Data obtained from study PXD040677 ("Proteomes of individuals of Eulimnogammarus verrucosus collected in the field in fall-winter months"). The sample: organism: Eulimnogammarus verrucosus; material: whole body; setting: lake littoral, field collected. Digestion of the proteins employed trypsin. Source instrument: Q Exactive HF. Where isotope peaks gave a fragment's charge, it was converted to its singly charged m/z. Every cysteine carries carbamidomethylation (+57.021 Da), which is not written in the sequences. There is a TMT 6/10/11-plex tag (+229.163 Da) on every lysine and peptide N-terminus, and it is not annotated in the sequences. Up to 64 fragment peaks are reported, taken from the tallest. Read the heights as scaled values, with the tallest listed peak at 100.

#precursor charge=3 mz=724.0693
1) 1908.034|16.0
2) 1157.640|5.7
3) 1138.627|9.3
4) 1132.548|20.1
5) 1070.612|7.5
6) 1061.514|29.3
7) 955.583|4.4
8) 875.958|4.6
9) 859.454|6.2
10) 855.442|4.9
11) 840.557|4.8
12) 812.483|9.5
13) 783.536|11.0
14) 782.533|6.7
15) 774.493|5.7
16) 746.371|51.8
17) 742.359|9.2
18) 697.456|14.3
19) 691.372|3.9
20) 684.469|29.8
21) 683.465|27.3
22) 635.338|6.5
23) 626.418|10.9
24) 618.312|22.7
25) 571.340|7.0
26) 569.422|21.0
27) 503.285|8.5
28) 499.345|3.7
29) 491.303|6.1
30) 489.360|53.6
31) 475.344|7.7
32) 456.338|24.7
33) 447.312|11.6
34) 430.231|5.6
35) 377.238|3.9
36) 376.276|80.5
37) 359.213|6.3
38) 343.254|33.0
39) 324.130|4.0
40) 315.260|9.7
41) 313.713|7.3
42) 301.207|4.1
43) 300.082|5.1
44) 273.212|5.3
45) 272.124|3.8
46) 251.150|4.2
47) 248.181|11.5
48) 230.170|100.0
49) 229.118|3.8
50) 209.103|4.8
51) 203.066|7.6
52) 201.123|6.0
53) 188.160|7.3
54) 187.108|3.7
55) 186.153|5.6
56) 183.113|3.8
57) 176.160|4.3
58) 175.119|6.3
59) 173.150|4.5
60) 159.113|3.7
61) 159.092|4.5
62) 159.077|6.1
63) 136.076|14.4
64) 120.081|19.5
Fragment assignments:
tag ion	230.17
y1	376.28
y2	489.36
b4	746.37
b1	343.25
b7	1061.51
b3	618.31
b8	1132.55
y4	697.46
y3	626.42
a1	315.26
y5	812.48
b2	503.29
int SD	203.07
y3++	313.71
b5	859.45
int IS	201.12
int AH	209.10
int HL	251.15
int DAH	324.13
int IS-H2O	183.11
int LD	229.12
Sequence: ICDQISDAILDAHLK, 99%
Chemical formula: C89[13C]8H162N22[15N]2O29S
Precursor error: -0.4 ppm
Cleavages seen: 12 of 14
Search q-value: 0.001
Measured neutral mass: 2169.186 Da
Order taken from the database: S6-D7